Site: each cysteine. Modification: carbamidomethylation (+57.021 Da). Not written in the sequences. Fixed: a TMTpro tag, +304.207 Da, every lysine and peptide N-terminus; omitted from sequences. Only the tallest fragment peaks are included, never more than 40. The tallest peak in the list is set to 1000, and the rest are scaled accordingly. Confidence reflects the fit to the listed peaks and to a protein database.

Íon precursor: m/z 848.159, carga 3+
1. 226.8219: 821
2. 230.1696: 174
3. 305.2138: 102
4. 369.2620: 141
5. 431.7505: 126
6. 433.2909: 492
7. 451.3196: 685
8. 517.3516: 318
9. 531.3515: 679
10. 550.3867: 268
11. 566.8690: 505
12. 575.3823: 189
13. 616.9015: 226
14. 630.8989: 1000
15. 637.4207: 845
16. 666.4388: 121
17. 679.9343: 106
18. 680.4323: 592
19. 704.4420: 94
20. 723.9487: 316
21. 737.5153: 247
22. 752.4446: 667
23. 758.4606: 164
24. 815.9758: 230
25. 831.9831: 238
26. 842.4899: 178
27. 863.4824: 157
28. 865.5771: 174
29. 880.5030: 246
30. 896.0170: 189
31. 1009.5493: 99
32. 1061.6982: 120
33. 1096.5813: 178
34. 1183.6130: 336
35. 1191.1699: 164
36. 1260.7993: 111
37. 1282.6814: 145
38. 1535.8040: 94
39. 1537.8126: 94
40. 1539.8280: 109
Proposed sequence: KQPVAQVSSEQN(+0.98)SVK - near certain, 99%
Theoretical neutral mass: 2541.4584 Da
Matched intensity: 77%
Protein: Uncharacterized protein (Bd2436, Q6MKF8)
Species: Bdellovibrio bacteriovorus
Stretches of unproven order: P3-V4
Annotation: tag ion at 305.2138; b1++ at 369.2620; y5-H2O++ at 431.7505; b2++ at 433.2909; y1+ at 451.3196; b4++ at 531.3515; y2+ at 550.3867; b5++ at 566.8690; b6++ at 630.8989; y3+ at 637.4207; b7++ at 680.4323; b8++ at 723.9487; b1+ at 737.5153; y4+ at 752.4446; b9-H2O++ at 758.4606; b10++ at 831.9831; prec-NH3+++ at 842.4899; y5-NH3+ at 863.4824; b2+ at 865.5771; y5+ at 880.5030; b11++ at 896.0170; y6+ at 1009.5493; b4+ at 1061.6982; y7+ at 1096.5813; y8+ at 1183.6130; b6+ at 1260.7993; y9+ at 1282.6814

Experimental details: Digestion: trypsin. The instrument used was Orbitrap Fusion Lumos.